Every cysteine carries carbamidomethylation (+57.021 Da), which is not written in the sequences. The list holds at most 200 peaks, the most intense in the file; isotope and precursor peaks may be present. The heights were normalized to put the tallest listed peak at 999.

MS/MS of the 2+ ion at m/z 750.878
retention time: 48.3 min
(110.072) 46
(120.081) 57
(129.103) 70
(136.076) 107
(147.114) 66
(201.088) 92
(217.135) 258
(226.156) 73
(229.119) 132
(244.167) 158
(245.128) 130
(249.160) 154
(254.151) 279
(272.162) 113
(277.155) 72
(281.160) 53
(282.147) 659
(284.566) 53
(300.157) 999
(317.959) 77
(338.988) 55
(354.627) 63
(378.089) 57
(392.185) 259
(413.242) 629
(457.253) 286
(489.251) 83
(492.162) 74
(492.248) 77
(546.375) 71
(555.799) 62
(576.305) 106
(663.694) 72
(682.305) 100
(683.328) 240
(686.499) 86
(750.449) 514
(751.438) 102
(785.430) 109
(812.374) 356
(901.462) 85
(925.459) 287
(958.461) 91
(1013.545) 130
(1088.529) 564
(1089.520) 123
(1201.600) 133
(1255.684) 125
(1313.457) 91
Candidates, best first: {"(+42.01)-ASVLYIEGHMNPK": "secure, 99%"}
PTMs: acetylation on the N-terminus
Formula: C67H105N17O20S
Monoisotopic mass: 1499.7443 Da
Explained intensity: 58%
Backbone bonds with an ion: 9 of 12
Protein: PWWP domain-containing DNA repair factor 3A (PWWP3A, Q2TAK8)
Location: 439-451
Observed mass: 1499.741 Da
Assigned peaks: 110.072 immonium H, 129.103 y1-H2O, 136.076 immonium Y, 147.114 y1, 201.088 b2, 226.156 y2-H2O, 244.167 y2, 249.160 int(LY-CO), 272.162 a3, 277.155 int(LY), 282.147 b3-H2O, 300.157 b3, 413.242 b4, 489.251 y4, 576.305 b5, 683.328 y6, 812.374 y7, 925.459 y8, 1088.529 y9, 1201.600 y10

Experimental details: Sample source (organism): Homo sapiens. Cleavage enzyme: trypsin. Fragmentation | HCD.